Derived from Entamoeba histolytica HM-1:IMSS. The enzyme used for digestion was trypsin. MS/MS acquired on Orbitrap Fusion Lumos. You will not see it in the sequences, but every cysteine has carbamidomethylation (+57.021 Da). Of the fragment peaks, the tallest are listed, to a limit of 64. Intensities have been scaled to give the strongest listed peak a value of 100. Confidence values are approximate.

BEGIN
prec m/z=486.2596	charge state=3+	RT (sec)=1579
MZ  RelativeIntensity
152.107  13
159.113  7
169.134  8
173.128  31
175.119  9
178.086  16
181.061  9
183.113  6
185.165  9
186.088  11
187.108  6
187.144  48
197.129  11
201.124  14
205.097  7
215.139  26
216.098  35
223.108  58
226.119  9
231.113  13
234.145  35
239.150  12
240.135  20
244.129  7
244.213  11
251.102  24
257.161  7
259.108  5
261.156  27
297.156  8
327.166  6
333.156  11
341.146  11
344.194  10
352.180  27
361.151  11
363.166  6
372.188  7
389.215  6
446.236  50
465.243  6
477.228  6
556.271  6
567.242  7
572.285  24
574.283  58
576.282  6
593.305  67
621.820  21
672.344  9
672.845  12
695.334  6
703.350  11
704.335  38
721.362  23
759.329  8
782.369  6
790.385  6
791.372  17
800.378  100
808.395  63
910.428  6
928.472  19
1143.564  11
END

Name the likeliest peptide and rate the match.
LTVSQKPEPQDSK, 99%

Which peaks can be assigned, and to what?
{"187.144": "a2", "197.129": "b2-18", "215.139": "b2", "234.145": "y2", "341.146": "int. PQD", "344.194": "int. SQK", "477.228": "y4", "556.271": "y5-18", "567.242": "int. PEPQD", "572.285": "y10^2", "574.283": "y5", "621.820": "y11^2", "672.344": "y12^2", "672.845": "y12^2 13C", "782.369": "y7-18", "800.378": "y7", "928.472": "y8", "1143.564": "y10"}
Likely interfering peptide: YSQFGQNK (2+), giving b2 251.102, y2 261.156, y3 389.215, y4 446.236, y5 593.305, y6 721.362, y7 808.395